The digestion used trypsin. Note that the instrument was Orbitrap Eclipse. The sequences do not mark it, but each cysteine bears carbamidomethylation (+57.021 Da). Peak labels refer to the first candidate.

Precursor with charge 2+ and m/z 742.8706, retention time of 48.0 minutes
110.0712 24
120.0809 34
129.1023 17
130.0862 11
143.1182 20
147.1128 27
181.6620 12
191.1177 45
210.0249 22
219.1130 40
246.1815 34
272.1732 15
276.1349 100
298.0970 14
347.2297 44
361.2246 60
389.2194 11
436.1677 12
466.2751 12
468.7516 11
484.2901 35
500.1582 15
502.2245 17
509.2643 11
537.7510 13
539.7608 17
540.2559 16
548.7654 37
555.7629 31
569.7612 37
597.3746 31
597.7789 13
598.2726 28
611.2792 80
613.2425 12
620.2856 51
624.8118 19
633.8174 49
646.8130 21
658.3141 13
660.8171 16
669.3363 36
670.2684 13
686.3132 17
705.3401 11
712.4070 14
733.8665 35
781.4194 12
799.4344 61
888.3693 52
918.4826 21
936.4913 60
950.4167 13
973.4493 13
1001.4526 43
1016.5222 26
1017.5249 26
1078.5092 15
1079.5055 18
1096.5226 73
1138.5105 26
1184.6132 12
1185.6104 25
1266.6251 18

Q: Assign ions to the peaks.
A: y1 (147.11) | y2 (246.18) | y3 (347.23) | y4 (484.29) | y5 (597.37) | y6 (712.41) | y7 (799.43) | y8 (936.49) | y8(2+) (468.75) | y9 (1096.52) | y9(2+) (548.77) | y11 (1266.63) | y11(2+) (633.82) | y12(2+) (669.34) | b2 (219.11) | b3 (276.13) | b4 (389.22) | b6 (686.31) | b8 (888.37) | b9 (1001.45) | b10 (1138.51) | b10(2+) (569.76) | b11(2+) (620.29) | y1-18 (129.10) | y1-17 (130.09) | y4-18 (466.28) | y7-18 (781.42) | y8-18 (918.48) | y9-18 (1078.51) | y9-17 (1079.51) | y9-18(2+) (539.76) | y9-17(2+) (540.26) | y11-18(2+) (624.81) | b11-18(2+) (611.28) | b12-18(2+) (660.82) | a2 (191.12) | a4 (361.22) | a6 (658.31) | precursor-18(2+) (733.87) | internal CH (298.10) | internal CHSD (500.16) | immonium H (110.07) | immonium F (120.08)

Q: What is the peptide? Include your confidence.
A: FAGICHSDIHTVK
Assignment confidence: near certain
Next best: none in contention

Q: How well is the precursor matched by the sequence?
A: Referenced to the computed m/z of 742.8694, the error is +1.7 ppm.

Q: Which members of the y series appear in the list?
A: y1, y2, y3, y4, y5, y6, y7, y8, y9, y11 and y12.

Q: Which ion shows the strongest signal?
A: m/z 276.1349 = b3; the first 3 residues (FAG), charge 1+.